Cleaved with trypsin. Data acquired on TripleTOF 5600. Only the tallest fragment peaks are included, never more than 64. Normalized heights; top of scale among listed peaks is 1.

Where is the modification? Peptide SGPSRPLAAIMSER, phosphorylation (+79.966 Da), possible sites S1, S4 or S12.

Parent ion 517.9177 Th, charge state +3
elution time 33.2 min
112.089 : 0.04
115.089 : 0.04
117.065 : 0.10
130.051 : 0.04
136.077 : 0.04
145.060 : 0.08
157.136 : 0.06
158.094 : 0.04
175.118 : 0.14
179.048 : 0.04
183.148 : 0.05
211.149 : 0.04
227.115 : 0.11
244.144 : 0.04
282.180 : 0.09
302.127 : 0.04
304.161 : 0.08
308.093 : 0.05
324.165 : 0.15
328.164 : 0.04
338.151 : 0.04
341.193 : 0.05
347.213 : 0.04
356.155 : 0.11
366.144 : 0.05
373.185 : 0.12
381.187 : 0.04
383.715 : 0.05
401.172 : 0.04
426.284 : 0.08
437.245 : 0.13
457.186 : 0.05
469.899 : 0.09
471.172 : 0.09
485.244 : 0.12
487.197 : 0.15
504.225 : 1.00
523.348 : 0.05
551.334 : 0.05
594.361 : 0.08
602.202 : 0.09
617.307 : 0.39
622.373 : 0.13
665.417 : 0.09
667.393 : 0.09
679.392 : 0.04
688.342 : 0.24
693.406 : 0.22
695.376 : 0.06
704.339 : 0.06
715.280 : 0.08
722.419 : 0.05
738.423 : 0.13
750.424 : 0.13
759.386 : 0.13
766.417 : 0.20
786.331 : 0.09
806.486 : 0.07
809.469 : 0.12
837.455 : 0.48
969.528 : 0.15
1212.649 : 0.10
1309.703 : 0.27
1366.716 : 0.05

The assignment to S12 agrees with b5 at 485.244, b8 at 766.417 and b9 at 837.455, while the assignment to S4 does not. Compatible with b5 at 485.244, b8 at 766.417 and b9 at 837.455: S12. Not compatible: S1. The peptide is SGPSRPLAAIMS(ph)ER, with the modification on S12.

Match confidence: very strong
Ions assigned:
175.118,y1
304.161,y2
602.202,y4
715.280,y5
704.339,y12^2
469.899,y12^3
145.060,b2
485.244,b5
695.376,b7
766.417,b8
383.715,b8^2
837.455,b9
158.094,y1-NH3
373.185,y3-H3PO4
504.225,y4-H3PO4
617.307,y5-H3PO4
688.342,y6-H3PO4
759.386,y7-H3PO4
1212.649,y11-H3PO4
1309.703,y12-H3PO4
1366.716,y13-H3PO4
117.065,a2
738.423,a8
282.180,internal PLA
341.193,internal PSR